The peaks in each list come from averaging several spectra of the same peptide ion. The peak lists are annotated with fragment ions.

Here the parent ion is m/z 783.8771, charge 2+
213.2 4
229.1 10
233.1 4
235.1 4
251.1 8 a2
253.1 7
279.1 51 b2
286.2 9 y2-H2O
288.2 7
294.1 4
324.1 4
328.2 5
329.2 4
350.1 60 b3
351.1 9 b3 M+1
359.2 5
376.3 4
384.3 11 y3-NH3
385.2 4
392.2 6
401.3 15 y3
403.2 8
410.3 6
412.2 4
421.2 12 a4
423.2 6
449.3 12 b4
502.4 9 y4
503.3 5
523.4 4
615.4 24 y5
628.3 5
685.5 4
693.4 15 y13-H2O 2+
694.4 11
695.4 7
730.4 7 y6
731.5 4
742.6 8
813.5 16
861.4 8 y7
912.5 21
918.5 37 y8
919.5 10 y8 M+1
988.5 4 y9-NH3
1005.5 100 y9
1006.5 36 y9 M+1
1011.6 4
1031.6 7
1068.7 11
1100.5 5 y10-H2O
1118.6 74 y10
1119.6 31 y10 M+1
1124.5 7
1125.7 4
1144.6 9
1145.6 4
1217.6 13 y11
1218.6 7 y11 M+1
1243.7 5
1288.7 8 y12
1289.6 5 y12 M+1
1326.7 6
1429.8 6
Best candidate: YDAVISGMDITPER - 0.99
Mods: none
Formula: C67H107N17O24S
Theoretical neutral mass: 1565.7396 Da
Share of listed intensity explained: 70%
Cleavages seen: 10 of 13
Protein match: ABC transporter arginine-binding protein 1 (artJ, P30860)
Residues: 81-94

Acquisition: The sample was taken from Escherichia coli. The method of fragmentation was HCD. Low-resolution MS/MS; allow 0.5 m/z on fragment masses.